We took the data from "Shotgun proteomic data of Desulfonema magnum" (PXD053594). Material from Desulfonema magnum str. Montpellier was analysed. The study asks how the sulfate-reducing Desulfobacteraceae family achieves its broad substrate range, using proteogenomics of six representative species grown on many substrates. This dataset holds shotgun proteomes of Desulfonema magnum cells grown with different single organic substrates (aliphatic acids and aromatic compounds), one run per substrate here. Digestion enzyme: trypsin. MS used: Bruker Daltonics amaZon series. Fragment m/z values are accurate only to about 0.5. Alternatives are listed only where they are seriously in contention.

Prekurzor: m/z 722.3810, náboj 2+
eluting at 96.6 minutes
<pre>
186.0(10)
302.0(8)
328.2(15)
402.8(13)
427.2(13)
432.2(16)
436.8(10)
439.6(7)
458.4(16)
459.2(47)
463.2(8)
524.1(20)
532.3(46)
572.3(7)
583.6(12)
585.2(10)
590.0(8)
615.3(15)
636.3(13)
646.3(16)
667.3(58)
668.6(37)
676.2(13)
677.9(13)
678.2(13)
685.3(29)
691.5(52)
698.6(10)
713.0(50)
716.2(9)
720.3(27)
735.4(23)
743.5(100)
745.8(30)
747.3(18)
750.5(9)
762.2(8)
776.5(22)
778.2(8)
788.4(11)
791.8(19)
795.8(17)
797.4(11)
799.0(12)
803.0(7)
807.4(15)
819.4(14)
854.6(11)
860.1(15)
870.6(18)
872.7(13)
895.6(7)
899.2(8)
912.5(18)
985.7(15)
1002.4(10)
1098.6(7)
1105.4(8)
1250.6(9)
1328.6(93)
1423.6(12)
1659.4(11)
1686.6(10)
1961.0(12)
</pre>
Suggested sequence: DVMLIKPDEMPR
ID confidence: high
Mods: none
Formula: C62H106N16O19S2
Monoisotopic mass: 1442.7262 Da
Mass error: +14.7 ppm
Matched intensity: 29%
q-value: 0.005
From protein: AMP-dependent synthetase/ligase (dnm_067740, A0A975BSC3)
Taxon: Desulfonema magnum
Measured neutral mass: 1442.747 Da
Order taken from the database: K6-P7, E9-R12
Peak labels:
b3-H2O 328.2
y7 2+ 436.8
b4 459.2
y4 532.3
b5 572.3
y10 2+ 615.3
precursor-H2O 2+ 713.0
b7 797.4
y7 872.7
b8-NH3 895.6
b8 912.5
y8 985.7
y9 1098.6
y11 1328.6